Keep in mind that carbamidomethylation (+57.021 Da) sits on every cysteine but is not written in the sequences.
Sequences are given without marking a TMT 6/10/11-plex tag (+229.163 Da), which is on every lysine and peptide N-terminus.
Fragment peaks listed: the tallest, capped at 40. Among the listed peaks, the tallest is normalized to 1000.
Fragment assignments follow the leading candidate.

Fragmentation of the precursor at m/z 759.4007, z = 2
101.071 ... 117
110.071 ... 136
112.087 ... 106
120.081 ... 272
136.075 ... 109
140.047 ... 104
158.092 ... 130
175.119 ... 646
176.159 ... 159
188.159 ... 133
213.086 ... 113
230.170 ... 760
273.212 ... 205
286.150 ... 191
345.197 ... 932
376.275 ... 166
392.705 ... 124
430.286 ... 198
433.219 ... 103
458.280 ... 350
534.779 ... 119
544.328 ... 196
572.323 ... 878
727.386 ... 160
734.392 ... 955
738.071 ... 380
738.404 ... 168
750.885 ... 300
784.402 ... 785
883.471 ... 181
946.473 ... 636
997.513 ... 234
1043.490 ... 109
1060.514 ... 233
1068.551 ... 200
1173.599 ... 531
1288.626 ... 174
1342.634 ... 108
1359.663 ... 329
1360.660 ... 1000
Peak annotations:
Imm-Q: 101.071
Imm-R-NH3: 112.087
Imm-F: 120.081
y1-NH3: 158.092
y1: 175.119
PD internal: 213.086
cleaved tag: 230.170
y2-NH3: 286.150
b1: 345.197
a2: 430.286
y3-NH3: 433.219
b2: 458.280
a3: 544.328
b3: 572.323
y6: 734.392
parent-NH3^2: 750.885
b5: 784.402
b6: 883.471
y8: 946.473
b7: 997.513
y9-NH3: 1043.490
y9: 1060.514
b8: 1068.551
y10: 1173.599
Best hit: DLNPDVNAFQR
Confidence in the match: very strong
Lower-ranked matches: none
PTMs: only the fixed ones; Mass error: +2.1 ppm; Share of listed intensity explained: 72%; Bond coverage: 8 of 10; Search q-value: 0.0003; Protein match: V-type proton ATPase subunit a (NEMVEDRAFT_v1g234753, A7S1B9); Position in protein: 39-49; Taxon: Nematostella vectensis; Neutral mass: 1516.787 Da

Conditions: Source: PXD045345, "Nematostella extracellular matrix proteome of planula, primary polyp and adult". Organism(s): Nematostella vectensis. Recorded for this sample: material: decellularized mesoglea (extracellular matrix). Peptides were generated by digestion with trypsin. Data were collected on Q Exactive.